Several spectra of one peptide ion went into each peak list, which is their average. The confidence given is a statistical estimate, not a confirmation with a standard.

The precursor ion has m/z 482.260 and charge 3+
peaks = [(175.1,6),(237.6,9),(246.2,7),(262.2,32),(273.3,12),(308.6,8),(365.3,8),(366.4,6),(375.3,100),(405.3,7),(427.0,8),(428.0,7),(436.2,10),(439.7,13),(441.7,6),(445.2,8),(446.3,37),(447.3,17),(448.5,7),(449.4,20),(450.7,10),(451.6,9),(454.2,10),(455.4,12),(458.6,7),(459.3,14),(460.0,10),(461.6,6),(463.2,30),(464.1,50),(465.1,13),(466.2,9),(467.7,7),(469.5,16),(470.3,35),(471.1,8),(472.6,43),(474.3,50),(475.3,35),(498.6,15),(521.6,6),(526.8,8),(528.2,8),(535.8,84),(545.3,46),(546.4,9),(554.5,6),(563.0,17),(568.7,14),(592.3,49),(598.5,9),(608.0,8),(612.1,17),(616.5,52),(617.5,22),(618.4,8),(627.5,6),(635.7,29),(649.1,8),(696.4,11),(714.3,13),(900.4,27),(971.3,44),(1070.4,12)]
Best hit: VLIEDGSGEAVLSR (prob. 99%)
PTMs: none; Source protein: Complement C3 (C3, P01026); Species: Rattus norvegicus; Residues the ladder does not order: V1-L2, I3-E4, D5-S7, G8-E9
Interpreted peaks:
- y1, 175.1
- y4^2+, 237.6
- y2, 262.2
- y5^2+, 273.3
- y3, 375.3
- b9-H2O^2+, 441.7
- b9^2+, 450.7
- b4, 455.4
- y4, 474.3
- b11-H2O^2+, 526.8
- b11^2+, 535.8
- y5, 545.3
- y5 M+1, 546.4
- b12^2+, 592.3
- y12-H2O^2+, 608.0
- y12^2+, 616.5
- b13^2+, 635.7
- b7, 714.3
- b9, 900.4
- b11, 1070.4

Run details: The sample was obtained from Rattus norvegicus. The peptide ions were fragmented by CID. Fragments were measured at unit resolution, so match them within 0.5 m/z.